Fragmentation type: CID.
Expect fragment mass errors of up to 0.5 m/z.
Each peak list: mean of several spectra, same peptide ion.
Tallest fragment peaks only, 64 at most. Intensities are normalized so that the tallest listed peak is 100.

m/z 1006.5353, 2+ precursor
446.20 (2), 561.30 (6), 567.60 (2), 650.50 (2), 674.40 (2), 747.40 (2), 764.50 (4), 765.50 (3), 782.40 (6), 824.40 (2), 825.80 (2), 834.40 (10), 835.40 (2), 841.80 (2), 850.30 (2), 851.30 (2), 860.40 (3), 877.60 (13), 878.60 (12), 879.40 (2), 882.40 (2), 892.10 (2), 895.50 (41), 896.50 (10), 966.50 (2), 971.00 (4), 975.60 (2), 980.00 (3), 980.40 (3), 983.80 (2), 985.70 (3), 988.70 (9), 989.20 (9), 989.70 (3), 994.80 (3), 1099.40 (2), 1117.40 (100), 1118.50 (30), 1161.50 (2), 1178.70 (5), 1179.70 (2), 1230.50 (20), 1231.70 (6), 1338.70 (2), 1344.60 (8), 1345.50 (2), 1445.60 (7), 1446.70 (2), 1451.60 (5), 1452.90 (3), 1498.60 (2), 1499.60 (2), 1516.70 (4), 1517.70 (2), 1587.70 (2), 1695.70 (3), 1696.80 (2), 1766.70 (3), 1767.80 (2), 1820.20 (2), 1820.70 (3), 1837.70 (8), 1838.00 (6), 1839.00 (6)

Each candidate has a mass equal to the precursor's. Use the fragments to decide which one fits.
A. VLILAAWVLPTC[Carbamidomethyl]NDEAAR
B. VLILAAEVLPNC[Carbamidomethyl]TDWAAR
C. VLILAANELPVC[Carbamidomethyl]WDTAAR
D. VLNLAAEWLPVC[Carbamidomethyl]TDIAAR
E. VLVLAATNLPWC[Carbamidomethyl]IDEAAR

Candidate E.

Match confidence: 99%
Peak labels:
1117.40: y9
895.50: b9
1118.50: y9+i
1230.50: y10
877.60: b9-H2O
834.40: y7
896.50: b9+i
1837.70: b17
1344.60: y11
1445.60: y12
782.40: b8
561.30: y5
1231.70: y10+i
1451.60: b13
1178.70: b11
1516.70: y13
764.50: b8-H2O
1766.70: b16
1695.70: b15
1446.70: y12+i
650.50: b7-H2O
1179.70: b11+i
1498.60: y13-H2O
1338.70: b12
1696.80: b15+i
674.40: y6
1345.50: y11+i
1099.40: y9-H2O
446.20: y4
1517.70: y13+i
835.40: y7+i
1767.80: b16+i